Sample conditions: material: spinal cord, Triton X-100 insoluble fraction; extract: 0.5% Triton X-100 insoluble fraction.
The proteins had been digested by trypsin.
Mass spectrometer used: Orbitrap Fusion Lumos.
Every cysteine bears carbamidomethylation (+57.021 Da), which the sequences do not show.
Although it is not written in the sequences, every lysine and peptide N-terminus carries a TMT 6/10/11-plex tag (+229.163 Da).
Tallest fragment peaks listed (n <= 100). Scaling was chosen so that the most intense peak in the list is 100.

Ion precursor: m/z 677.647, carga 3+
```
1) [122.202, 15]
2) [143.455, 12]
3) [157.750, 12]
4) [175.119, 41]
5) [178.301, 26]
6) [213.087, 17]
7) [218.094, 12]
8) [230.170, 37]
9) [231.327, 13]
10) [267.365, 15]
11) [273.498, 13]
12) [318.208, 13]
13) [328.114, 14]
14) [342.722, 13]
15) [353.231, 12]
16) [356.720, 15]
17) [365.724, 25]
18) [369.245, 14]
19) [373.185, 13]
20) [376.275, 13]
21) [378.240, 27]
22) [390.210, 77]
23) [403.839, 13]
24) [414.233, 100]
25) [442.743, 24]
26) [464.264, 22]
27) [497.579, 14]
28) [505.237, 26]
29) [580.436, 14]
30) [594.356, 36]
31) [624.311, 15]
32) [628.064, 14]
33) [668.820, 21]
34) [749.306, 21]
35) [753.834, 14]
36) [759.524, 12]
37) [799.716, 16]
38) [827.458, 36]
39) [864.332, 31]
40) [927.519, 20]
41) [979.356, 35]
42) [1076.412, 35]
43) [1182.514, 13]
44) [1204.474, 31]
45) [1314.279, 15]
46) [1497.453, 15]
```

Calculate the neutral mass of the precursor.
Subtract 1.00728 from the m/z and multiply the result by 3: 2029.919 Da.

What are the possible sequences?
  RPGATDGAPDDEDDGASR | confident

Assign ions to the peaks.
175.119 y(1); 213.087 int. PD; 230.170 tag ion; 328.114 int. PDD; 356.720 b(5)++; 373.185 y(4)-NH3; 390.210 y(4); 414.233 b(6)++; 442.743 b(7)++; 505.237 y(5); 594.356 b(4)-NH3; 749.306 y(7); 827.458 b(6); 864.332 y(8); 979.356 y(9); 1076.412 y(10); 1204.474 y(12)

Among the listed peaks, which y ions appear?
y1, y4, y5, y7, y8, y9, y10 and y12.

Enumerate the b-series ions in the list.
b5, b6 and b7.